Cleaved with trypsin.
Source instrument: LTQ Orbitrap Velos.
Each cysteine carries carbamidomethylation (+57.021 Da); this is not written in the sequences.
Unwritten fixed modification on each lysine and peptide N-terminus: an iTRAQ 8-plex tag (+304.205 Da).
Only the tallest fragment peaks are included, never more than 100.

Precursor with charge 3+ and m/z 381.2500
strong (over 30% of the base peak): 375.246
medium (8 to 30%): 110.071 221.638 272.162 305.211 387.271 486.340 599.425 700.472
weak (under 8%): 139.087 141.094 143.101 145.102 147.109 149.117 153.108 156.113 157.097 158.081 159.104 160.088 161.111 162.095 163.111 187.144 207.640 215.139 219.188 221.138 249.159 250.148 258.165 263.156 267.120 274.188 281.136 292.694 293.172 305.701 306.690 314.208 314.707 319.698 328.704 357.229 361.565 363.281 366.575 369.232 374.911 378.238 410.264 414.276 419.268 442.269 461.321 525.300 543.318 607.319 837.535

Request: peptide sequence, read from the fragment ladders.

From precursor m/z 381.2500 and charge 3+, the neutral mass comes to 1140.728 Da.

The y ladder begins at 19.018 (water plus a proton) and is read from the C-terminus:
y2 274.188: +255.170 = a gap that may be R + V (this step gives no order)
y3 387.271: +113.083 = L/I
y4 486.340: +99.069 = V
y5 599.425: +113.085 = L/I
y6 700.472: +101.047 = T
Delta (MH+ - last y): 441.26 = H with the terminal +304.21

The b-ion series, read from the N-terminus, with a start of 1.007 (one proton):
b1 442.269: +441.262 = H with the terminal +304.21
b2 543.318: +101.049 = T

Result: HTLVL<gap 255.170>, incomplete where a mass is shown. Each L may be isoleucine.

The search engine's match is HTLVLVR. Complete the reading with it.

VR weighs 255.170, for the gap of 255.170.
The whole peptide comes to 1140.729 Da, against 1140.728 measured.

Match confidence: 0.95
Fragment ions: precursor-H2O 3+ 375.246; y4 486.340; b1 2+ 221.638; y6 700.472; b2 2+ 272.162; y5 599.425; imm(H) 110.071; y3 387.271; cleaved tag 305.211; b1 442.269; b2-H2O 2+ 263.156; b3 2+ 328.704; b3-H2O 2+ 319.698; int. TL-CO 187.144; b4 2+ 378.238; int. TL 215.139; y2 274.188; a1 414.276; b4-H2O 2+ 369.232; int. TLV 314.208; b2-H2O 525.300; b2 543.318